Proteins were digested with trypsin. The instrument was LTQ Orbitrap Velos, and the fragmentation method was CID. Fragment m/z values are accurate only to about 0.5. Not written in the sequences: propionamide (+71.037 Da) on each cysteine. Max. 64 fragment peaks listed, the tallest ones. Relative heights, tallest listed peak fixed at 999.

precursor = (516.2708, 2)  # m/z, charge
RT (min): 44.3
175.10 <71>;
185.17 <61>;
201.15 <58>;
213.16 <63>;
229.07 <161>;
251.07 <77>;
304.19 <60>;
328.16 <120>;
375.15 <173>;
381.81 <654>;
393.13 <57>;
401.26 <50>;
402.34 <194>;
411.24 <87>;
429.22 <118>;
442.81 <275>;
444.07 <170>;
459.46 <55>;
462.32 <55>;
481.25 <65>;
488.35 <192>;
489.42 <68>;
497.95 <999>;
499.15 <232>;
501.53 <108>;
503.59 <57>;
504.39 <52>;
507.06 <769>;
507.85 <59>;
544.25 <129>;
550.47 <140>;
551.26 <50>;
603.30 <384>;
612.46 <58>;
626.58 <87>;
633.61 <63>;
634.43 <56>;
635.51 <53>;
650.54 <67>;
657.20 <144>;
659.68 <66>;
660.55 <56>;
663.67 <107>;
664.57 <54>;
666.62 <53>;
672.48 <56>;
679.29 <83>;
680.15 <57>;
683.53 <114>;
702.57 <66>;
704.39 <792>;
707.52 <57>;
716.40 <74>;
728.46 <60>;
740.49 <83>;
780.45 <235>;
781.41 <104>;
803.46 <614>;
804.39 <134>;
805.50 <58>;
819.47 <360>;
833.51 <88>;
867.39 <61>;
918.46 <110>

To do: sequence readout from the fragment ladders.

The precursor ion (m/z 516.2708, charge 2+) has a neutral mass of 1030.527 Da.

The y-ion series, read from the C-terminus, with a start of 19.018 (water plus a proton):
y1 175.10: +156.08 = R
y2 304.19: +129.09 = E
y3 375.15: +70.96 = A
y4 488.35: +113.20 = L/I
y5 603.30: +114.95 = D
y6 704.39: +101.09 = T
y7 803.46: +99.07 = V
y8 918.46: +115.00 = D
What is left from the last y ion to MH+: 113.07 = L/I

The b series is read from the N-terminus and starts from a proton (1.007):
b2 229.07: +228.06 = a gap (could be D + L/I, or E + V, or M + P, or N + N, in either order)
b3 328.16: +99.09 = V
b4 429.22: +101.06 = T
b5 544.25: +115.03 = D
b6 657.20: +112.95 = L/I
b7 728.46: +71.26 = A
Beyond the last b ion, up to the whole peptide (MH+, less water): 285.06 = a gap (could be E + R, or V + W, in either order)

The matching sequence is LDVTDLAER, which has a calculated mass of 1030.529 Da. Telling L from I takes more than these masses.

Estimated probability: 99%
What each peak is: {"175.10": "y(1)+", "201.15": "a(2)+", "229.07": "b(2)+", "304.19": "y(2)+", "328.16": "b(3)+", "375.15": "y(3)+", "401.26": "a(4)+", "402.34": "y(7)++", "411.24": "b(4)-H2O+", "429.22": "b(4)+", "488.35": "y(4)+", "489.42": "y(4)+ 13C", "507.06": "prec-H2O++", "544.25": "b(5)+", "603.30": "y(5)+", "657.20": "b(6)+", "704.39": "y(6)+", "728.46": "b(7)+", "803.46": "y(7)+", "804.39": "y(7)+ 13C", "918.46": "y(8)+"}